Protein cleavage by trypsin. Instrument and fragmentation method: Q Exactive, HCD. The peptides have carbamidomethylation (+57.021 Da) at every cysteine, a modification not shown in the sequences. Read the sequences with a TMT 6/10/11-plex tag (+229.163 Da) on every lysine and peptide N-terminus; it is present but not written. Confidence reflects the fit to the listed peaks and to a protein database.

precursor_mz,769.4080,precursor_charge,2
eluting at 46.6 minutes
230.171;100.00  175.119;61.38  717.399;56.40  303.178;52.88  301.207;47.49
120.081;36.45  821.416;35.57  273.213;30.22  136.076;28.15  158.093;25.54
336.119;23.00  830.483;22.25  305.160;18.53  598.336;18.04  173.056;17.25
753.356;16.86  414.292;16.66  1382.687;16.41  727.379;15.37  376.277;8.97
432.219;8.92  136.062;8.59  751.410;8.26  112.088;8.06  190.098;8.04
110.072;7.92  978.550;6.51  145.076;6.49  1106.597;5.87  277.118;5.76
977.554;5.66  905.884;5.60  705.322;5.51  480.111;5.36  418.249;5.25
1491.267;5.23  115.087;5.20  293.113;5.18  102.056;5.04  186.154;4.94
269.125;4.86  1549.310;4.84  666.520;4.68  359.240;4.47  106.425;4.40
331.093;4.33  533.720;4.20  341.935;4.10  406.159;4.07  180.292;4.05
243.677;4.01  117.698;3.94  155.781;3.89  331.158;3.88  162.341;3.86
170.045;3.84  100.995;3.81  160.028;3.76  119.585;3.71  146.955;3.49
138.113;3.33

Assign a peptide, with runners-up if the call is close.
ALTSDIFEEQR
Match confidence: 99%

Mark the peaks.
230.171 → whole tag
175.119 → y(1)
717.399 → b(5)
303.178 → y(2)
301.207 → b(1)
120.081 → F immonium
821.416 → y(6)
273.213 → a(1)
158.093 → y(1)-NH3
830.483 → b(6)
414.292 → b(2)
432.219 → y(3)
112.088 → R-NH3 immonium
978.550 → b(7) M+1
1106.597 → b(8)
277.118 → internal FE
977.554 → b(7)
102.056 → E immonium
406.159 → internal FEE

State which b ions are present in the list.
b1, b2, b5, b6, b7 and b8.

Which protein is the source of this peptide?
Ribosyldihydronicotinamide dehydrogenase [quinone] (Nqo2, Q9JI75), residues 80 to 90.

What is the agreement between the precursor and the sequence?
Using the theoretical m/z of 769.4066, one obtains an error of +1.8 ppm.

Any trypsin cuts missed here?
Count: 0.